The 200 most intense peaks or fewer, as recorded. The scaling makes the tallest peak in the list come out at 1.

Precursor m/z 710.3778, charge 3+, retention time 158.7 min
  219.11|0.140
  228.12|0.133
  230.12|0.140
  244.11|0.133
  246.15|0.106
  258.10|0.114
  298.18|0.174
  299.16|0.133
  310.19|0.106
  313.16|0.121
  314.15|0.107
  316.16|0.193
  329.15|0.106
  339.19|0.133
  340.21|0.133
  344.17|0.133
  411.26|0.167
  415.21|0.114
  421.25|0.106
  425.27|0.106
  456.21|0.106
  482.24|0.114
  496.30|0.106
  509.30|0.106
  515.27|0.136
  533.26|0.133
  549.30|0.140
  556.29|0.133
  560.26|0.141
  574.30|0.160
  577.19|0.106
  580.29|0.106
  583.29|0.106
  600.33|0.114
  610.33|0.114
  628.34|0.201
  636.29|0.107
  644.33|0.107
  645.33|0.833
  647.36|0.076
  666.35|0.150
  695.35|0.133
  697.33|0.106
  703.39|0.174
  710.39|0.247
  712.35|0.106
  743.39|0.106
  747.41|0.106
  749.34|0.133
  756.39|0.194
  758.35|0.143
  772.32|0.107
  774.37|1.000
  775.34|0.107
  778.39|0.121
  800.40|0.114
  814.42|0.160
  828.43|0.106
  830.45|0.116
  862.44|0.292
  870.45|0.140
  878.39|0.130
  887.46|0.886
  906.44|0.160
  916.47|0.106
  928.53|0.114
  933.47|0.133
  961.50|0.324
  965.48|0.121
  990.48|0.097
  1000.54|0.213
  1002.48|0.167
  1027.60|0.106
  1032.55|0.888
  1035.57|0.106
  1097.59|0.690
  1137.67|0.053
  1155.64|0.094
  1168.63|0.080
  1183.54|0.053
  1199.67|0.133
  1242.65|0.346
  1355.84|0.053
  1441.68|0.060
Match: AFADKLTDVAPLIEAQEAAR
Posterior probability: 0.90
Molecular formula: C94H153N25O31
Calculated mass: 2128.1164 Da
Mass error: -2.3 ppm
Explained intensity: 45%
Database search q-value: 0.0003
Observed mass: 2128.112 Da
Stretches of unproven order: A1-T7, Q16-R20
What each peak is: {"574.30": "y5", "645.33": "y6", "774.37": "y7", "887.46": "y8", "1000.54": "y9", "1097.59": "y10", "549.30": "y10(2+)", "1168.63": "y11", "747.41": "b7", "862.44": "b8", "961.50": "b9", "1032.55": "b10", "1242.65": "b12", "556.29": "y5-18", "515.27": "b5-18", "628.34": "b6-18", "933.47": "b18-18(2+)", "329.15": "EAQ internal"}

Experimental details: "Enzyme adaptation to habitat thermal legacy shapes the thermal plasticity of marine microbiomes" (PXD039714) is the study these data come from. The sample: organism: marine sediment microbial community; material: marine sediment proteome. Peptides were generated by digestion with trypsin. Instrument of acquisition: TripleTOF 5600.